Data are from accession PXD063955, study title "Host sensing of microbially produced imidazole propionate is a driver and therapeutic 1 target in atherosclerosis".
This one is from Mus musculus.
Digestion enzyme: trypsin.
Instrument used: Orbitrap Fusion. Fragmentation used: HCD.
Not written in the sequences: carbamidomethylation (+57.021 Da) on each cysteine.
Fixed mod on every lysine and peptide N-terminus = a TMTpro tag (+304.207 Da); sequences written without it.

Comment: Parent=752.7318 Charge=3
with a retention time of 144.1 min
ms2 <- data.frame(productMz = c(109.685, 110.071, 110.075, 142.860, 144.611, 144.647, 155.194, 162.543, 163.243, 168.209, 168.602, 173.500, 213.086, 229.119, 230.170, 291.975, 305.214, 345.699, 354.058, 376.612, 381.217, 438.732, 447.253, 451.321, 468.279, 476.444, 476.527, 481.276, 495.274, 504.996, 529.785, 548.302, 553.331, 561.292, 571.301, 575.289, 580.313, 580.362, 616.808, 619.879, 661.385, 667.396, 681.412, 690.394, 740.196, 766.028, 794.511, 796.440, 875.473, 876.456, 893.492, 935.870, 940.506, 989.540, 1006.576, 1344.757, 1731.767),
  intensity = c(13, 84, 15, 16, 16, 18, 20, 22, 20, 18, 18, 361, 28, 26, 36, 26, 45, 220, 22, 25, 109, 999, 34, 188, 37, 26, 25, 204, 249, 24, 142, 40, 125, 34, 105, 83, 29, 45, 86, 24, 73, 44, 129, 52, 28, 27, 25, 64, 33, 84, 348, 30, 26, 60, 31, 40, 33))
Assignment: TFHADICTLPDTEK
Estimated confidence: almost certain, 99%
Not ruled out: n/a
Elemental formula: C87[13C]14H160N20[15N]4O31S
Calculated monoisotopic mass: 2255.1753 Da
Precursor mass error: -0.8 ppm
Explained intensity: 65%
Bond coverage: 12 of 13
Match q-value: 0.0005
Source protein: Albumin (ALB, P02769)
Protein's organism: Bos taurus
Specificity: one end was not made by the enzyme
Residues the ladder does not order: T1-F2
Annotation:
- y1, 451.321
- y2, 580.362
- y3, 681.412
- y4, 796.440
- y5, 893.492
- y5^2, 447.253
- y6, 1006.576
- b2, 553.331
- b3, 690.394
- b3^2, 345.699
- b4^2, 381.217
- b5, 876.456
- b5^2, 438.732
- b6, 989.540
- b6^2, 495.274
- b7^2, 575.289
- b8-H2O^2, 616.808
- internal PD, 213.086
- internal DI, 229.119
- imm H, 110.071
- tag ion, 305.214